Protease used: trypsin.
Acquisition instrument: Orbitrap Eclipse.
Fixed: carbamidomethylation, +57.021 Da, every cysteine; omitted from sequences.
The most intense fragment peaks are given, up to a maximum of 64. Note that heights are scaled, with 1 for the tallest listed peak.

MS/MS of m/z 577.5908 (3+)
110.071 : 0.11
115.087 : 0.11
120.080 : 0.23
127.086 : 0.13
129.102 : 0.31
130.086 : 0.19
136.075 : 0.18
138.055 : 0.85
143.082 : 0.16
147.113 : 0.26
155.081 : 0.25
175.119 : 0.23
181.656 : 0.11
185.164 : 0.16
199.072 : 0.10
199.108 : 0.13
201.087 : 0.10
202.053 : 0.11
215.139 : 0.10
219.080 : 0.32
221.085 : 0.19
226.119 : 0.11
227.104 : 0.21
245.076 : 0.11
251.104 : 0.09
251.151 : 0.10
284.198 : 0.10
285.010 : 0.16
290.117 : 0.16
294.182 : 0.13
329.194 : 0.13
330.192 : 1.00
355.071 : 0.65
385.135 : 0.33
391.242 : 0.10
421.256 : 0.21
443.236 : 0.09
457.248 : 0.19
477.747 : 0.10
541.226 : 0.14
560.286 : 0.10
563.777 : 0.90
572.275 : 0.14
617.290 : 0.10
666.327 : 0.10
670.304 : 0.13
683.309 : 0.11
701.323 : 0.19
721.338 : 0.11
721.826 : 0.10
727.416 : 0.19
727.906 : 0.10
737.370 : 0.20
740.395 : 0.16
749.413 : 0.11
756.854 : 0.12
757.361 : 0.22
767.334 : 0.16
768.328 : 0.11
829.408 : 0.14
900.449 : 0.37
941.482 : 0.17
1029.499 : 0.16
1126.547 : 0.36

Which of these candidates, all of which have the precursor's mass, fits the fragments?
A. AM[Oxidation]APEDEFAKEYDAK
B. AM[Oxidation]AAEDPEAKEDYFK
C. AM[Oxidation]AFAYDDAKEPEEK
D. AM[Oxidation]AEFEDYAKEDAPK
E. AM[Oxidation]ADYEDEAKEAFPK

Choose B, AM[Oxidation]AAEDPEAKEDYFK. In terms of matched b and y ions, the counts are 5 for A, 14 for B, 5 for C, 5 for D and 6 for E.

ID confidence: 0.99
Ions assigned:
* 147.11 = y1
* 294.18 = y2
* 457.25 = y3
* 572.28 = y4
* 701.32 = y5
* 829.41 = y6
* 900.45 = y7
* 1029.50 = y8
* 1126.55 = y9
* 563.78 = y9²⁺
* 721.34 = y12²⁺
* 756.85 = y13²⁺
* 219.08 = b2
* 290.12 = b3
* 129.10 = y1-H2O
* 130.09 = y1-NH3
* 683.31 = y5-H2O
* 155.08 = b2-CH4SO
* 226.12 = b3-CH4SO
* 541.23 = b6-CH4SO
* 670.30 = internal-PEAKED
* 120.08 = Imm-F
* 136.08 = Imm-Y
* 757.36 = y13²⁺ M+1